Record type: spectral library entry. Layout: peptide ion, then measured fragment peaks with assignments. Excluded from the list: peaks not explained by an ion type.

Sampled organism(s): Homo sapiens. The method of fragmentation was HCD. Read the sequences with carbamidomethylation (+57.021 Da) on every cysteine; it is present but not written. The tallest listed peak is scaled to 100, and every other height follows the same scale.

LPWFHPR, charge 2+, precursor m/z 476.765
1) 110.072; 15 imm H
2) 120.082; 9 imm F
3) 159.092; 11 imm W
4) 175.120; 9 y1
5) 183.151; 11 a2
6) 256.147; 12 internal PW-CO
7) 272.173; 44 y2
8) 284.140; 16 internal PW
9) 409.233; 21 y3
10) 420.222; 100 y6^2
11) 556.301; 84 y4
12) 742.379; 79 y5
13) 839.439; 37 y6
Confidence: 0.99

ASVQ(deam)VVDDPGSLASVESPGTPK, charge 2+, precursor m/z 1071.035
1) 129.102; 4 y1-H2O
2) 159.112; 2 internal SV-CO
3) 187.108; 4 internal SV
4) 226.157; 3 y2-H2O
5) 229.118; 13 internal VQ(deam)
6) 240.134; 21 b3-H2O
7) 244.166; 30 y2
8) 298.140; 12 internal SVQ(deam)-H2O
9) 316.149; 4 internal SVQ(deam)
10) 328.187; 15 y3-NH3
11) 345.212; 3 y3
12) 369.176; 12 b4-H2O
13) 384.226; 5 y4-H2O
14) 387.187; 24 b4
15) 415.218; 4 internal SVQ(deam)V
16) 458.260; 7 a5
17) 468.245; 34 b5-H2O
18) 481.279; 4 y5-H2O
19) 486.254; 47 b5
20) 499.288; 51 y5
21) 567.312; 25 b6-H2O
22) 585.323; 17 b6
23) 586.321; 51 y6
24) 700.354; 7 b7
25) 715.363; 29 y7
26) 797.367; 7 b8-H2O
27) 814.430; 14 y8
28) 815.379; 25 b8
29) 901.463; 26 y9
30) 972.497; 27 y10
31) 1085.579; 14 y11
32) 1169.569; 5 b12
33) 1172.611; 7 y12
34) 1326.689; 100 y14
35) 1441.724; 14 y15
36) 1556.745; 31 y16
37) 1655.811; 6 y17
Confidence: 0.99